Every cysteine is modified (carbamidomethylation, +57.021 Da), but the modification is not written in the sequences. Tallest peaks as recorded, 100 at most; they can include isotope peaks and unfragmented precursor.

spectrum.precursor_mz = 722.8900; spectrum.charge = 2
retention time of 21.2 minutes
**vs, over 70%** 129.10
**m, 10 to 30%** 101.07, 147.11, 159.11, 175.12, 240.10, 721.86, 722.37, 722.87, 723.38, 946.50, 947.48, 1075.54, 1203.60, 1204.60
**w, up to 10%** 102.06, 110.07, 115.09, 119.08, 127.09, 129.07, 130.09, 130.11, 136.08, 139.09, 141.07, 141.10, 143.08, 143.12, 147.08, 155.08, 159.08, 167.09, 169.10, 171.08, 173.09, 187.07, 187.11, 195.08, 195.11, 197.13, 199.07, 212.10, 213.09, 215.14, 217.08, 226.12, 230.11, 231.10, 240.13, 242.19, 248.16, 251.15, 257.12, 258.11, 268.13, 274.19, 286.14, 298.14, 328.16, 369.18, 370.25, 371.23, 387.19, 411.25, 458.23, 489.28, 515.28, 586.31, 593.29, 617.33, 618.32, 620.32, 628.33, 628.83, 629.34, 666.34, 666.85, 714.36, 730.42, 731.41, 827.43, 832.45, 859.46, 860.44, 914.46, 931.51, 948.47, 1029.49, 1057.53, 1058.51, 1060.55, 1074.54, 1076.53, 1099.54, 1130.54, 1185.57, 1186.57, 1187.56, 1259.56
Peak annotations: 101.07 immonium Q, 102.06 immonium E, 175.12 y1, 242.19 b2, 274.19 y2, 370.25 b3, 458.23 internal-SELQ, 489.28 y4, 586.31 b5, 593.29 y10-H2O^2, 617.33 y5, 666.34 y11^2, 666.85 y11^2 isotope, 730.42 y6, 859.46 y7, 946.50 y8, 1057.53 y9-H2O, 1058.51 y9-NH3, 1075.54 y9, 1185.57 y10-H2O, 1186.57 y10-NH3, 1203.60 y10, 1204.60 y10 isotope
Best candidate: LKQQ[Deamidated]SELQSQVR [low, 50%]; alternatively LKQQSELQ[Deamidated]SQVR [low, 45%]
Protein: LIM and SH3 domain protein 1 (LASP1, Q14847) | Organism: Homo sapiens | Neutral mass: 1443.765 Da

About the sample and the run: Source organism: Homo sapiens. Cryosections lysed in urea/ammonium bicarbonate, reduced, alkylated, trypsin digested; SCX microspin fractionation with KCl step elution (0–500 mM), C18 desalting; nano-LC C18 50 cm 3 h gradient, Q Exactive top10 DDA HCD. Experimental condition: material: lymph node metastasis tissue; clinical group: metastatic melanoma; extract: tryptic peptides, SCX fractionated; method: nano-LC C18, Q Exactive top10 DDA; fraction: SCX fraction 100 mM KCl. Protein digestion was performed with trypsin. Note that fragmentation was by HCD.